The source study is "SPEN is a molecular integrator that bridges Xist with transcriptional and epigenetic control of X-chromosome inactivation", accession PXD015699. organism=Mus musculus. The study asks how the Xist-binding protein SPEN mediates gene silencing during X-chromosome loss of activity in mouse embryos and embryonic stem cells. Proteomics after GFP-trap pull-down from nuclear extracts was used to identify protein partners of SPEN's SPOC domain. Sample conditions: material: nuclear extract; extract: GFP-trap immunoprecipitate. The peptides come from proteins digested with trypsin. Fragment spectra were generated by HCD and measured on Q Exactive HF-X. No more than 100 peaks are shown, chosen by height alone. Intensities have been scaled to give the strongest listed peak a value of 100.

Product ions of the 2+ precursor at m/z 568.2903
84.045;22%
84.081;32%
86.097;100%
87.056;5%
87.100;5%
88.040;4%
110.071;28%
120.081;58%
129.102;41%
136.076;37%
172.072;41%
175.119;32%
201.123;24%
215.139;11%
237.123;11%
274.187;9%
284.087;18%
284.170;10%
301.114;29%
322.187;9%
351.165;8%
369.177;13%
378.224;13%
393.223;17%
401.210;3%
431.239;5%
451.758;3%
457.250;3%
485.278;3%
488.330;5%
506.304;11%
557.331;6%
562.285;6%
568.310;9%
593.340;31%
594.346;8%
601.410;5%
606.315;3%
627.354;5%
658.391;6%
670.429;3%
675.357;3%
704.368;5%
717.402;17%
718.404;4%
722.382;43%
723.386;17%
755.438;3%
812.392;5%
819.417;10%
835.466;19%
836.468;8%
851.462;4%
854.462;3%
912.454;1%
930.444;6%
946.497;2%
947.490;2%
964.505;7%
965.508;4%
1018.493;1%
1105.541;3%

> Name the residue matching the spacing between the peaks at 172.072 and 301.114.
A gap of 129.042 fits glutamate (E), residue mass 129.043.

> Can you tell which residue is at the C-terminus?
Arginine, R.

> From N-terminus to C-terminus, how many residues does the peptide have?
Residues: 10.

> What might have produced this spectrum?
1. GNELESIAFR | 99%

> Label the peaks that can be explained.
175.119 y1 +R, 322.187 y2 +F, 393.223 y3 +A, 506.304 y4 +I, 593.340 y5 +S, 722.382 y6 +E, 835.466 y7 +L, 964.505 y8 +E, 172.072 b2 +GN, 301.114 b3 +E, 704.368 y6-H2O, 946.497 y8-H2O, 947.490 y8-NH3, 284.087 b3-NH3, 201.123 int. SI, 84.045 imm E-H2O, 86.097 imm L/I, 87.056 imm N, 120.081 imm F, 87.100 imm L/I 13C, 594.346 y5 13C, 723.386 y6 13C, 836.468 y7 13C, 965.508 y8 13C

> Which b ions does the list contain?
b2 and b3.

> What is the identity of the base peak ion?
mz=86.097; ion=imm L/I; description=the immonium ion of leucine or isoleucine

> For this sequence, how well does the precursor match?
Expected m/z 568.2907; deviation -0.8 ppm.